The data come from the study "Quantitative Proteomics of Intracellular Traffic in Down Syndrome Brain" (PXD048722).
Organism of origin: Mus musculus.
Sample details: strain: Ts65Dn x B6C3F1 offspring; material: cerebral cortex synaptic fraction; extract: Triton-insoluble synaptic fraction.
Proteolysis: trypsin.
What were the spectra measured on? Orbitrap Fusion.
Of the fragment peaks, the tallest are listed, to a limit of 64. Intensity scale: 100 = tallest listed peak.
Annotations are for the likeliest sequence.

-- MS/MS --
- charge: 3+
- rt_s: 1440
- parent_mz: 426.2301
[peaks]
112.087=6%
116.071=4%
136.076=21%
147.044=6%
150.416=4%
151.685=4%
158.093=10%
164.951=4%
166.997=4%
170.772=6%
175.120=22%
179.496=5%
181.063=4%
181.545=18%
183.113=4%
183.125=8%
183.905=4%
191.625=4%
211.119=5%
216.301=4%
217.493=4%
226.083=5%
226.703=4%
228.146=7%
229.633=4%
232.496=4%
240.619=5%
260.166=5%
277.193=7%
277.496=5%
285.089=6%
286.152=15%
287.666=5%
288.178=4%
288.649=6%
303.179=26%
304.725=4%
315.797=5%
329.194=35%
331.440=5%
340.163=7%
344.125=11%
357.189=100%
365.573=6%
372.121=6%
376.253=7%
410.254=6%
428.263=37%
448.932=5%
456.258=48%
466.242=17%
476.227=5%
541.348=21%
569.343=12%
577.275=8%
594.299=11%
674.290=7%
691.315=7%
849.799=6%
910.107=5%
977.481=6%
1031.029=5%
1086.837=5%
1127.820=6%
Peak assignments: b3 = 357.189; b4 = 456.258; a4 = 428.263; a3 = 329.194; y2 = 303.179; y1 = 175.120; imm Y = 136.076; a5 = 541.348; y3 = 466.242; y2-NH3 = 286.152; b5 = 569.343; y4 = 594.299; y1-NH3 = 158.093; y4-NH3 = 577.275; b2 = 228.146; b3-NH3 = 340.163; y5-NH3 = 691.315; imm R-NH3 = 112.087; b2-NH3 = 211.119
ID: RAEVLNQYQR
Match probability: 0.99
Modifications: none; Theoretical neutral mass: 1275.6684 Da; Precursor error: +0.1 ppm; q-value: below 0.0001; From protein: Spectrin alpha chain, erythrocytic 1 (Spta1, P08032); Location: 27-36; Organism: Mus musculus; Observed mass: 1275.668 Da